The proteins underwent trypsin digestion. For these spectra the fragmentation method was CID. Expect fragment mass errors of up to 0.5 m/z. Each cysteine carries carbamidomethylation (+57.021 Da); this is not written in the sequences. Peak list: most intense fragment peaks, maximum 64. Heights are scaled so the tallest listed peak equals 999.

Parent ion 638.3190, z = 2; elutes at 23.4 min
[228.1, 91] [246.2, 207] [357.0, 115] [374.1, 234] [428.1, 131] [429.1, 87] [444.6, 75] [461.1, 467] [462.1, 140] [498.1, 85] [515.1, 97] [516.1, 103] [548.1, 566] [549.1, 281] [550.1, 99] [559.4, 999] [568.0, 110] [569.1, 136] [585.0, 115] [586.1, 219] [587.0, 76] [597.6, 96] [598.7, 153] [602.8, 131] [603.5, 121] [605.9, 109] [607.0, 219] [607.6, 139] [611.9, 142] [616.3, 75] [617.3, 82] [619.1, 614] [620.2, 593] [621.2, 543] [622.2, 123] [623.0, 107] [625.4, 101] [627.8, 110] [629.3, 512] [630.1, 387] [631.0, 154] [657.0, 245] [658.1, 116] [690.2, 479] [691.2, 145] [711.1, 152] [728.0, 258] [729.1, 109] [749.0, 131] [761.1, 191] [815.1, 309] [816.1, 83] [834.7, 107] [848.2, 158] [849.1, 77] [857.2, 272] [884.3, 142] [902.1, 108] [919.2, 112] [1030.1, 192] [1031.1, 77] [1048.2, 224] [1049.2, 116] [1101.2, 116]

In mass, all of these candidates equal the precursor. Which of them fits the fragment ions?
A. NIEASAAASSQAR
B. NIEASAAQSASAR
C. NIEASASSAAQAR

The answer is NIEASAAASSQAR, option A.

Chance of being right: 99%
Labelled peaks:
b2 228.1
y2 246.2
b3 357.0
y3 374.1
b4 428.1
y4 461.1
y4 iso1 462.1
b5-NH3 498.1
b5 515.1
y5 548.1
b6-H2O 568.0
b6-NH3 569.1
b6 586.1
b6 iso1 587.0
y6 619.1
p-H2O 2+ 629.3
b7 657.0
b7 iso1 658.1
y7 690.2
y7 iso1 691.2
b8-NH3 711.1
b8 728.0
b8 iso1 729.1
y8 761.1
b9 815.1
b9 iso1 816.1
y9 848.2
y9 iso1 849.1
b10-H2O 884.3
b10 902.1
y10 919.2
b11 1030.1
b11 iso1 1031.1
y11 1048.2
y11 iso1 1049.2
b12 1101.2